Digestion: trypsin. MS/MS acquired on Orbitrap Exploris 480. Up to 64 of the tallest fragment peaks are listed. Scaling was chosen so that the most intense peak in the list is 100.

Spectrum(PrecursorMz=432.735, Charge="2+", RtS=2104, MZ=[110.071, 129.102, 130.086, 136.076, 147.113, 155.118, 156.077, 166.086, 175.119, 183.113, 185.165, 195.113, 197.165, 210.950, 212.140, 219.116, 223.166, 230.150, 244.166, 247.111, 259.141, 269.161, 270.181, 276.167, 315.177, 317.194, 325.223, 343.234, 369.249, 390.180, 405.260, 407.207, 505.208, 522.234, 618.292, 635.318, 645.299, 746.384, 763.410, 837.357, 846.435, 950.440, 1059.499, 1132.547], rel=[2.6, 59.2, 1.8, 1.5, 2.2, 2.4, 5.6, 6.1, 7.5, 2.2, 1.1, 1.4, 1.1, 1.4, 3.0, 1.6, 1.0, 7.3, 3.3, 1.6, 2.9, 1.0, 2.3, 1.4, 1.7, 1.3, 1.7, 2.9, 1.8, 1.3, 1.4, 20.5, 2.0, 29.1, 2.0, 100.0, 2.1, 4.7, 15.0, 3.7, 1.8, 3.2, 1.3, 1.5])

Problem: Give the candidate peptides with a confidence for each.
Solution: TKLDMTR
Estimated confidence: 0.99

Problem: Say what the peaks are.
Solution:
* 635.32 = y5
* 522.23 = y4
* 407.21 = y3
* 763.41 = y6
* 175.12 = y1
* 230.15 = b2
* 746.38 = y6-NH3
* 212.14 = b2-H2O
* 259.14 = y2-NH3
* 343.23 = b3
* 618.29 = y5-NH3
* 505.21 = y4-NH3
* 325.22 = b3-H2O
* 276.17 = y2
* 390.18 = y3-NH3

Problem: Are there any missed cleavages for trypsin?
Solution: The peptide has 1, after K2.

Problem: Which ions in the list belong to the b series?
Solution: b2 and b3.